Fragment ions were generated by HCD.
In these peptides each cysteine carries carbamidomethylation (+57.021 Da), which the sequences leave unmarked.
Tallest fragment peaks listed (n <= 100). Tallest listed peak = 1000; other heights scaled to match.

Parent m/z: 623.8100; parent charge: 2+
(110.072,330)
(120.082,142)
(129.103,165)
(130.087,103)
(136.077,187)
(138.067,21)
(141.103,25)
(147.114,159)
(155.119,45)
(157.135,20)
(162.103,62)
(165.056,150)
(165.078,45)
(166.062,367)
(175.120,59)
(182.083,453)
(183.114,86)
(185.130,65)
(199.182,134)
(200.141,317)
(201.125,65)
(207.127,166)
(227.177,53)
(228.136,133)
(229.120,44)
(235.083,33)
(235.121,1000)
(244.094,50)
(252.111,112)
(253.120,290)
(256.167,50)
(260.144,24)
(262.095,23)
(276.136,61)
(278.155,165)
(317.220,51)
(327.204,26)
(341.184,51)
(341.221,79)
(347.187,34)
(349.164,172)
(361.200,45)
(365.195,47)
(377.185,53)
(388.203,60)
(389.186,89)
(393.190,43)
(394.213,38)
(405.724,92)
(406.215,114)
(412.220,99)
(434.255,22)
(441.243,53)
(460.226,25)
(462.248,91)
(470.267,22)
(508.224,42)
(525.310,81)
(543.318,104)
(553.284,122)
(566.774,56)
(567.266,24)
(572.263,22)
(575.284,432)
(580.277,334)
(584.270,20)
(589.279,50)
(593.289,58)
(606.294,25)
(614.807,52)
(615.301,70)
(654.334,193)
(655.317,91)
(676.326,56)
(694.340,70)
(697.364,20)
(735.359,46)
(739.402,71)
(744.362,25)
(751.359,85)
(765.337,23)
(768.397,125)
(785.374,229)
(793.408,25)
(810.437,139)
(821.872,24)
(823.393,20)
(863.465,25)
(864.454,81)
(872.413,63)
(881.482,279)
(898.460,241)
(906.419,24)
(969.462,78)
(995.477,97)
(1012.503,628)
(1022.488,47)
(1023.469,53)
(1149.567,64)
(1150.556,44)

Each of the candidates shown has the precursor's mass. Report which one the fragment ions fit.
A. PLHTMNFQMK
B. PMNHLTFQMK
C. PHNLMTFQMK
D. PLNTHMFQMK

C - PHNLMTFQMK. Matches among the b and y ions: 8 for A, 10 for B, 17 for C and 8 for D.

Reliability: 99%
Ions assigned: 235.121 -> b2; 1012.503 -> y8; 575.284 -> y9^2; 110.072 -> immonium H; 200.141 -> int(NL-CO); 898.460 -> y7; 785.374 -> y6; 654.334 -> y5; 349.164 -> b3; 207.127 -> a2; 278.155 -> y2; 129.103 -> y1-H2O; 147.114 -> y1; 120.082 -> immonium F; 228.136 -> int(NL); 553.284 -> y4; 406.215 -> y3; 252.111 -> int(HN); 130.087 -> y1-NH3; 995.477 -> y8-NH3; 462.248 -> b4; 389.186 -> y3-NH3; 969.462 -> b8; 694.340 -> b6; 615.301 -> prec-NH3^2; 1149.567 -> y9; 276.136 -> int(FQ); 388.203 -> y3-H2O; 593.289 -> b5; 566.774 -> y9-NH3^2; 676.326 -> b6-H2O; 377.185 -> int(TFQ); 614.807 -> prec-H2O^2; 365.195 -> int(HNL); 393.190 -> y6^2; 508.224 -> int(MTFQ); 460.226 -> int(NLMT); 260.144 -> y2-H2O; 434.255 -> a4; 823.393 -> b7-H2O